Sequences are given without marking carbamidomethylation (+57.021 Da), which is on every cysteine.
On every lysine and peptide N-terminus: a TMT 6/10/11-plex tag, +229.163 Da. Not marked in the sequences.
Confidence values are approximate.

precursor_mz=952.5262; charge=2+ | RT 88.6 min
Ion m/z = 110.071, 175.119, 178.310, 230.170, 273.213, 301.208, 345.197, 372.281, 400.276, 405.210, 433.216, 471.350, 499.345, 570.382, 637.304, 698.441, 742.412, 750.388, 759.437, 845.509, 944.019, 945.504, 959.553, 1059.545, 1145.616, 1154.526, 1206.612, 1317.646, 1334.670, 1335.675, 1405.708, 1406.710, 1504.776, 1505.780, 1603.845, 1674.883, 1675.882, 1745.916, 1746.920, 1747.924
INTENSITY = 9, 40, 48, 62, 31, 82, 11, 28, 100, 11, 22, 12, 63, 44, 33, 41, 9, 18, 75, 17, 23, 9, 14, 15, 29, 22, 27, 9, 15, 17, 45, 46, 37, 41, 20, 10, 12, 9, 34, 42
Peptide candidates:
  AVVAQFNADQLLTER (confidence 0.99)
Calculated mass: 1903.0366 Da | Precursor error: +0.6 ppm | Backbone bonds with an ion: 10 of 14 | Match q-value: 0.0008 | Taxon: Arabidopsis thaliana
Ions assigned:
y1	175.119
whole tag	230.170
a1	273.213
b1	301.208
a2	372.281
b2	400.276
y3	405.210
a3	471.350
b3	499.345
b4	570.382
b5	698.441
y6-NH3	742.412
y6	759.437
b6	845.509
precursor-NH3++	944.019
y8	945.504
b7	959.553
y9	1059.545
b9	1145.616
y10	1206.612
y11-NH3	1317.646
y11	1334.670
y11 iso1	1335.675
y12	1405.708
y12 iso1	1406.710
y13	1504.776
y13 iso1	1505.780
y14	1603.845

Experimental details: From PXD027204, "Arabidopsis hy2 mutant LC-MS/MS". The sample derives from Arabidopsis thaliana. Sample details: strain: Col-4; material: seedlings; genotype: wild type; medium: half-strength Murashige and Skoog, 1% sucrose, agar; fraction: 5. The digest was prepared with trypsin. Mass spectrometer: Orbitrap Fusion Lumos. Fragmentation method: HCD.